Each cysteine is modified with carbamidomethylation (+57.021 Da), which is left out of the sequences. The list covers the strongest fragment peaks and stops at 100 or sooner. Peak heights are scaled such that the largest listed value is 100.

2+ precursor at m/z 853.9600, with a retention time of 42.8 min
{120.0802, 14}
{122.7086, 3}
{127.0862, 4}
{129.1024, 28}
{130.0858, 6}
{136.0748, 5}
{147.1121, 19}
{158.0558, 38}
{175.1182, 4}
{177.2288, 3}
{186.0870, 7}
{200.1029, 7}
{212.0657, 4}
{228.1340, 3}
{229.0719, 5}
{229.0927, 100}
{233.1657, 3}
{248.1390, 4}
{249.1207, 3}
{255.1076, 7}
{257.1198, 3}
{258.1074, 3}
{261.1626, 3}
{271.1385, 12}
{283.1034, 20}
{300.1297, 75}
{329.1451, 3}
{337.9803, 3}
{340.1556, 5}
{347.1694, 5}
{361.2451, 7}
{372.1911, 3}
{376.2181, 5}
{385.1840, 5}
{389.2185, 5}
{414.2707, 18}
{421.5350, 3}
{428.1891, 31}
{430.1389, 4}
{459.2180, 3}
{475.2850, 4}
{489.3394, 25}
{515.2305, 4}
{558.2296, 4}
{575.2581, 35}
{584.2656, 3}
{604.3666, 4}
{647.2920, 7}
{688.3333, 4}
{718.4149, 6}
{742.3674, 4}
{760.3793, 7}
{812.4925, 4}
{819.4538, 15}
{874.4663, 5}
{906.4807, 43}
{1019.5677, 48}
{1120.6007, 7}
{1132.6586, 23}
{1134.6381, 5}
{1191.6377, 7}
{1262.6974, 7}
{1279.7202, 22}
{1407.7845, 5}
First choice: (+43.01)-NAAQFLLSTNDKTIK (confidence 99%)
Modified residues: carbamylation on the N-terminus; Formula: C74H123N21O25; Calculated mass: 1705.8999 Da; Protein: Serine/threonine-protein phosphatase 2A 55 kDa regulatory subunit B alpha isoform (PPP2R2A, P63151); Protein positions: 106-120
Peak identities:
  147.1121 y1
  361.2451 y3
  489.3394 y4
  604.3666 y5
  718.4149 y6
  819.4538 y7
  906.4807 y8
  1019.5677 y9
  1132.6586 y10
  1279.7202 y11
  1407.7845 y12
  158.0558 b1
  229.0927 b2
  300.1297 b3
  428.1891 b4
  575.2581 b5
  688.3333 b6
  129.1024 y1-H2O
  130.0858 y1-NH3
  1262.6974 y11-NH3
  212.0657 b2-NH3
  283.1034 b3-NH3
  558.2296 b5-NH3
  200.1029 int. AQ
  271.1385 int. AAQ
  347.1694 int. AQF
  389.2185 int. QFL
  459.2180 int. TNDK
  120.0802 F immonium

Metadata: Sample: Homo sapiens. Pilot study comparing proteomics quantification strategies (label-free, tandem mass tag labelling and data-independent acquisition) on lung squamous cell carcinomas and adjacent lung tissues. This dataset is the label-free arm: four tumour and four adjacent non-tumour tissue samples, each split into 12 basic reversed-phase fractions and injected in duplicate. Conditions of this sample: material: lung tissue; clinical group: lung squamous cell carcinoma tumor; method: label-free LC-MS/MS, Q Exactive, basic reversed-phase fractionation; fraction: bRPLC fraction 03. The sample was digested using trypsin. Fragmentation mode: HCD.